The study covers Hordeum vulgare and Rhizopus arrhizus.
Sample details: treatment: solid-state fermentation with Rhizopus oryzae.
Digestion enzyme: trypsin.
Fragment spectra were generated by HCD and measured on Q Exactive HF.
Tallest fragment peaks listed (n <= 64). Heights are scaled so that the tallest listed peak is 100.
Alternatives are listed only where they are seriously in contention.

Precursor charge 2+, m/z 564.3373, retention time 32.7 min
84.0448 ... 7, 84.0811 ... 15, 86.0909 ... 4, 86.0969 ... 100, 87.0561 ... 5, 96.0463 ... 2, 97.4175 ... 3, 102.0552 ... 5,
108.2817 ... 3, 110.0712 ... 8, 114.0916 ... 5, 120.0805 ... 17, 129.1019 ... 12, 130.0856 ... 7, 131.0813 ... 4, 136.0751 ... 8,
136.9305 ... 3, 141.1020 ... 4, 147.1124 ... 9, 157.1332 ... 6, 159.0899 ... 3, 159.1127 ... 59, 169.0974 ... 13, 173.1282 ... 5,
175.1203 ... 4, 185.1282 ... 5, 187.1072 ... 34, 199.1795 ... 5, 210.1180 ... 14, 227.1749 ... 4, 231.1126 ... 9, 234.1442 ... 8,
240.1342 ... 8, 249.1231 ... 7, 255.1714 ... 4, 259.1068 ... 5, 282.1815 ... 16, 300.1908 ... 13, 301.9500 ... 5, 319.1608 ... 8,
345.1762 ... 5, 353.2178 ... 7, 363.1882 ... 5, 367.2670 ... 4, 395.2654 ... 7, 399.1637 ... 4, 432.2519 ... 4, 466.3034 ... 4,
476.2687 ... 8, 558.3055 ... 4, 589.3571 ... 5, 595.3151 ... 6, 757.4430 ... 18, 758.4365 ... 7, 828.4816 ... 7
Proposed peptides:
1. SVIAPALIESK - very strong
Mods: none
Calculated mass: 1126.6598 Da
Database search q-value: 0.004
Specificity: one end was not made by the enzyme
Matched peaks:
- 147.1124: y1 +K
- 234.1442: y2 +S
- 363.1882: y3 +E
- 476.2687: y4 +I
- 589.3571: y5 +L
- 757.4430: y7 +PA
- 828.4816: y8 +A
- 187.1072: b2 +SV
- 300.1908: b3 +I
- 129.1019: y1-H2O
- 130.0856: y1-NH3
- 345.1762: y3-H2O
- 169.0974: b2-H2O
- 282.1815: b3-H2O
- 353.2178: b4-H2O
- 159.1127: a2
- 157.1332: int IA-CO
- 185.1282: int IA
- 199.1795: int LI-CO
- 227.1749: int LI
- 240.1342: int APA
- 395.2654: int PALI
- 84.0448: Imm-E-H2O
- 84.0811: Imm-K-NH3
- 86.0969: Imm-L/I
- 102.0552: Imm-E